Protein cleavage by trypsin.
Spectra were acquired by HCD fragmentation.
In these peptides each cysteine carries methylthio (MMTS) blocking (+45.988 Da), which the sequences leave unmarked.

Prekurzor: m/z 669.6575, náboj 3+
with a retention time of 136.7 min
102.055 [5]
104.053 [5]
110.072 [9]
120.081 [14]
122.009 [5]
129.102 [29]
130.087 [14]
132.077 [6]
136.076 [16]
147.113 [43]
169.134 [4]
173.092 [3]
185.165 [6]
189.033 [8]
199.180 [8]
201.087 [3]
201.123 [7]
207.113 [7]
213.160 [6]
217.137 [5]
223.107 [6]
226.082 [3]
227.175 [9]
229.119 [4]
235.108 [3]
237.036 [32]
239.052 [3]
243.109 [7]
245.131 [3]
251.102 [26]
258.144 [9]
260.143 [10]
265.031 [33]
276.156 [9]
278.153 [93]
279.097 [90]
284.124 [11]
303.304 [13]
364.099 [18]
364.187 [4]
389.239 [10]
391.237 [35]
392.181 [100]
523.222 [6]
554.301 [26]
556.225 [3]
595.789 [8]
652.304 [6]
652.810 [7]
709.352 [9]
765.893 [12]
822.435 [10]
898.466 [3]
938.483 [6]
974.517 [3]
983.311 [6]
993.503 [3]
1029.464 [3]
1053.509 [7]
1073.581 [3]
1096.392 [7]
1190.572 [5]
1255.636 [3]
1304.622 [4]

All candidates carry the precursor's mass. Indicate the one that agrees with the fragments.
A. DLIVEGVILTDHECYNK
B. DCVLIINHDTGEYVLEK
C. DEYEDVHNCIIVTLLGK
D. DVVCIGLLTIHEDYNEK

B fits best. Counting the matched b and y ions gives 2 for A, 14 for B, 1 for C and 3 for D.

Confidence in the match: 99%
Fragment matches: Imm-E (102.055), Imm-H (110.072), y1-H2O (129.102), y1-NH3 (130.087), Imm-Y (136.076), y1 (147.113), a2 (237.036), y2-H2O (258.144), b2 (265.031), y2 (276.156), b3 (364.099), y3 (389.239), internal EYV (392.181), y10²⁺ (595.789), y11²⁺ (652.810), y12²⁺ (709.352), y13²⁺ (765.893), y14²⁺ (822.435), y8 (938.483), y9 (1053.509), y10 (1190.572), y11 (1304.622)